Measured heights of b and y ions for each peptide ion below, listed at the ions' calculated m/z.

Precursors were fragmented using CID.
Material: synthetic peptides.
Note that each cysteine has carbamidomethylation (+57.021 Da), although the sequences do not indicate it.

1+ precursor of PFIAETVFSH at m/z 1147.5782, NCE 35
358.213 ... 193 "b3"
390.177 ... 140 "y3"
429.250 ... 281 "b4"
489.246 ... 158 "y4"
558.292 ... 912 "b5"
590.293 ... 526 "y5"
659.340 ... 456 "b6"
719.336 ... 298 "y6"
758.408 ... 614 "b7"
790.373 ... 386 "y7"
903.457 ... 316 "y8"
905.477 ... 930 "b8"
992.509 ... 1000 "b9"
1050.526 ... 70 "y9"

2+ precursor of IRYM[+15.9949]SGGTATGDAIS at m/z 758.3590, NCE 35
270.192 ... 20 "b2"
441.711 ... 30 "b8++"
462.219 ... 10 "y5"
556.264 ... 20 "b11++"
563.267 ... 60 "y6"
580.291 ... 50 "b4"
613.777 ... 80 "b12++"
634.304 ... 30 "y7"
649.296 ... 720 "b13++"
667.323 ... 30 "b5"
705.838 ... 1000 "b14++"
724.345 ... 20 "b6"
735.352 ... 10 "y8"
781.366 ... 20 "b7"
849.395 ... 10 "y10"
882.414 ... 60 "b8"
936.427 ... 40 "y11"
953.451 ... 150 "b9"
1054.499 ... 90 "b10"
1111.520 ... 20 "b11"
1226.547 ... 50 "b12"
1246.526 ... 50 "y13"
1297.584 ... 140 "b13"

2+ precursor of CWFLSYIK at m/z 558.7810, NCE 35
255.650 ... 30 "y4++"
260.197 ... 30 "y2"
347.117 ... 270 "b2"
385.726 ... 20 "y6++"
423.260 ... 100 "y3"
478.766 ... 20 "y7++"
494.186 ... 190 "b3"
510.292 ... 320 "y4"
607.270 ... 50 "b4"
623.376 ... 300 "y5"
694.302 ... 20 "b5"
770.445 ... 1000 "y6"
857.365 ... 30 "b6"
956.524 ... 40 "y7"
970.449 ... 50 "b7"

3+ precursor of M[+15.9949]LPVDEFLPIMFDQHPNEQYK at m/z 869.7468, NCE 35
261.127 ... 20 "b2"
579.762 ... 30 "y9++"
701.317 ... 30 "b6"
778.373 ... 60 "y6"
823.885 ... 100 "y13++"
848.386 ... 70 "b7"
880.427 ... 30 "y14++"
953.961 ... 80 "y15++"
961.470 ... 20 "b8"
1018.483 ... 60 "y16++"
1043.490 ... 10 "y8"
1075.996 ... 110 "y17++"
1125.530 ... 20 "y18++"
1174.057 ... 1000 "y19++"
1230.599 ... 10 "y20++"
1305.586 ... 20 "y10"

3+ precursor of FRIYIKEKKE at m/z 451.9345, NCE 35
148.060 ... 121 "y1"
267.150 ... 15 "y4++"
276.155 ... 273 "y2"
290.666 ... 15 "b4++"
304.177 ... 61 "b2"
331.198 ... 76 "y5++"
387.740 ... 121 "y6++"
404.250 ... 151 "y3"
411.255 ... 30 "b6++"
417.261 ... 91 "b3"
469.271 ... 30 "y7++"
475.777 ... 167 "b7++"
525.813 ... 91 "y8++"
533.293 ... 242 "y4"
539.824 ... 545 "b8++"
580.324 ... 409 "b4"
603.864 ... 1000 "y9++"
661.388 ... 227 "y5"
693.408 ... 470 "b5"
774.472 ... 15 "y6"
821.503 ... 91 "b6"
950.546 ... 76 "b7"
1078.641 ... 30 "b8"

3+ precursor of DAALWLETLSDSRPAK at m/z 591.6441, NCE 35
187.071 ... 50 "b2"
258.108 ... 110 "b3"
371.193 ... 60 "b4"
552.288 ... 80 "y10++"
557.272 ... 50 "b5"
558.336 ... 20 "y5"
608.830 ... 230 "y11++"
670.356 ... 20 "b6"
701.870 ... 920 "y12++"
758.412 ... 610 "y13++"
760.395 ... 20 "y7"
793.930 ... 1000 "y14++"

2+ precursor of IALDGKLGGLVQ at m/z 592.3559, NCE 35
185.128 ... 130 "b2"
246.145 ... 140 "y2"
298.213 ... 90 "b3"
299.682 ... 40 "b6++"
356.224 ... 20 "b7++"
359.229 ... 40 "y3"
384.734 ... 10 "b8++"
413.239 ... 220 "b4"
416.250 ... 80 "y4"
443.753 ... 30 "y9++"
469.787 ... 70 "b10++"
470.261 ... 70 "b5"
473.272 ... 180 "y5"
500.295 ... 1000 "y10++"
519.321 ... 260 "b11++"
535.814 ... 260 "y11++"
586.356 ... 130 "y6"
598.356 ... 70 "b6"
711.440 ... 300 "b7"
714.451 ... 70 "y7"
768.461 ... 160 "b8"
771.472 ... 480 "y8"
825.483 ... 80 "b9"
886.499 ... 590 "y9"
938.567 ... 350 "b10"
999.583 ... 560 "y10"
1037.635 ... 940 "b11"
1070.620 ... 130 "y11"